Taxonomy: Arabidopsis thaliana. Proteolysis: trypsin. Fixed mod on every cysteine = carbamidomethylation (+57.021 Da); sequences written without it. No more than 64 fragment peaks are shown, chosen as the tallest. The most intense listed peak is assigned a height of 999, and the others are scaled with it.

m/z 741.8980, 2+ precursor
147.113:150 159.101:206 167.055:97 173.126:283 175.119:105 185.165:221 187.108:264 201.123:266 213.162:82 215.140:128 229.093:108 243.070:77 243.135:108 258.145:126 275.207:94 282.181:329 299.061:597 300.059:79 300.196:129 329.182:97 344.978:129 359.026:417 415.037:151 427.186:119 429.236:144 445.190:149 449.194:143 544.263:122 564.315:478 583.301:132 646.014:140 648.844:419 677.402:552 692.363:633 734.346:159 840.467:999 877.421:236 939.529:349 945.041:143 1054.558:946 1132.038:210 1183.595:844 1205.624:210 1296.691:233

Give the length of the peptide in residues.
Number of residues: 13.

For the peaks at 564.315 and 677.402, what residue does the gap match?
The gap is 113.087, which matches leucine or isoleucine (L/I), residue mass 113.084.

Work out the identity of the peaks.
y1 = 147.113 | y2 = 275.207 | y5 = 564.315 | y6 = 677.402 | y7 = 840.467 | y8 = 939.529 | y9 = 1054.558 | y10 = 1183.595 | y11 = 1296.691 | y11 2+ = 648.844 | y12 2+ = 692.363 | b2 = 187.108 | b3 = 300.196 | b4 = 429.236 | b5 = 544.263 | y10-H2O 2+ = 583.301 | b3-H2O = 282.181 | int. SL = 201.123 | int. LE-CO = 215.140 | int. LE = 243.135 | int. SLED = 445.190

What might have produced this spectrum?
VSLEDVYLGTMKK
Posterior probability: 0.99